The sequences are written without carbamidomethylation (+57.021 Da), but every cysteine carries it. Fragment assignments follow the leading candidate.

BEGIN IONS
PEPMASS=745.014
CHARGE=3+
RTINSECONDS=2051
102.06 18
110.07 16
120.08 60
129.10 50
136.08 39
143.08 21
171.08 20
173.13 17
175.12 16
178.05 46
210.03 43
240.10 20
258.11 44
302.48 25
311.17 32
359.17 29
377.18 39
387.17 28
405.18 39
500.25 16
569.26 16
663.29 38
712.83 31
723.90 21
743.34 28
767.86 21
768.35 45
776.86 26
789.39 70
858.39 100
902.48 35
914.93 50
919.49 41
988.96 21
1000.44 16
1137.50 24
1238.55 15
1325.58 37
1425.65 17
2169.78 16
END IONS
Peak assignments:
| m/z | ion |
|---|---|
| 175.12 | y1 +R |
| 743.34 | y7 |
| 1000.44 | y9 +EQ |
| 1137.50 | y10 +H |
| 569.26 | y10^2 |
| 1238.55 | y11 +T |
| 1325.58 | y12 +S |
| 663.29 | y12^2 |
| 712.83 | y13^2 +V |
| 776.86 | y14^2 +Q |
| 858.39 | y15^2 +Y |
| 914.93 | y16^2 +I |
| 171.08 | b2 +[Delta:H(2)C(2)]-SG |
| 258.11 | b3 +S |
| 405.18 | b4 +F |
| 767.86 | y14-H2O^2 |
| 768.35 | y14-NH3^2 |
| 240.10 | b3-H2O |
| 387.17 | b4-H2O |
| 500.25 | b5-H2O |
| 143.08 | a2 |
| 377.18 | a4 |
| 102.06 | imm E |
| 110.07 | imm H |
| 120.08 | imm F |
| 136.08 | imm Y |
Call: [Delta:H(2)C(2)]-SGSFIYQVSTHEQSESAHGR
Reliability: 0.35
Alternatives: [Delta:H(2)C(2)]-SGSFLYQVSTHEQSESAHGR (confidence 0.35)

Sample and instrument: Biological source: Homo sapiens. The sample: material: skin epidermis. The protein sample was treated with trypsin for digestion. Fragmentation was carried out by HCD, with Q Exactive as the instrument.